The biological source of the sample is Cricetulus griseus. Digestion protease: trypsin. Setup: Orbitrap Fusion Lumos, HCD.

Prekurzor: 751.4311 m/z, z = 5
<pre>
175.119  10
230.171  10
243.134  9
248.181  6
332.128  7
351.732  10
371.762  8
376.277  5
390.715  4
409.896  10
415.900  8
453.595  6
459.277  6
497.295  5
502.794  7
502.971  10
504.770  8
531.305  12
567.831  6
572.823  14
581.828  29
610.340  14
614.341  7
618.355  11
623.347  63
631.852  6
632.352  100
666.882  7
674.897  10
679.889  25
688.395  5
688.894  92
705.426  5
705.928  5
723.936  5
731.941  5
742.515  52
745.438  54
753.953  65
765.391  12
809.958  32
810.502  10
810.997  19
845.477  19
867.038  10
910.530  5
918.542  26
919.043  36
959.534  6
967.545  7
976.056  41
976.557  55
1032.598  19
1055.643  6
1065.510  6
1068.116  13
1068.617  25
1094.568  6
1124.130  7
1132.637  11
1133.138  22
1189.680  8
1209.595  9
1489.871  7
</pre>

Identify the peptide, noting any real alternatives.
[+229.1629]-K[+229.1629]DGSASGTTLLEALDCILPPTRPTDK[+229.1629]PLR
Match confidence: 99%

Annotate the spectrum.
y1 = 175.119; cleaved tag = 230.171; internal LE = 243.134; internal LDC = 332.128; b2++ = 351.732; y4++ = 371.762; b5++ = 459.277; b6++ = 502.794; y11+++ = 502.971; b7++ = 531.305; b8-H2O++ = 572.823; b8++ = 581.828; b9-H2O++ = 623.347; b9++ = 632.352; b10-H2O++ = 679.889; b10++ = 688.894; y10++ = 705.426; y10++ isotope = 705.928; y4 = 742.515; b11++ = 745.438; y11++ = 753.953; b12++ = 809.958; y12++ = 810.502; y12++ isotope = 810.997; b13++ = 845.477; y13++ = 867.038; y14++ = 918.542; y14++ isotope = 919.043; b15++ = 959.534; y15-NH3++ = 967.545; y15++ = 976.056; y15++ isotope = 976.557; y16++ = 1032.598; y7 = 1055.643; y17++ = 1068.116; y17++ isotope = 1068.617; b18++ = 1124.130; y18++ = 1132.637; y18++ isotope = 1133.138; b11 = 1489.871

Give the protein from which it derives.
Elongation factor 1-alpha 1 (EEF1A1, P62629), residues 219 to 247 (shared; other genes: 4).

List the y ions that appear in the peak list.
y1, y4, y7, y10, y11, y12, y13, y14, y15, y16, y17 and y18.

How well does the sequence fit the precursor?
Taking 751.4296 as the calculated m/z, the error equals +2.0 ppm.

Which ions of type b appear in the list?
b2, b5, b6, b7, b8, b9, b10, b11, b12, b13, b15 and b18.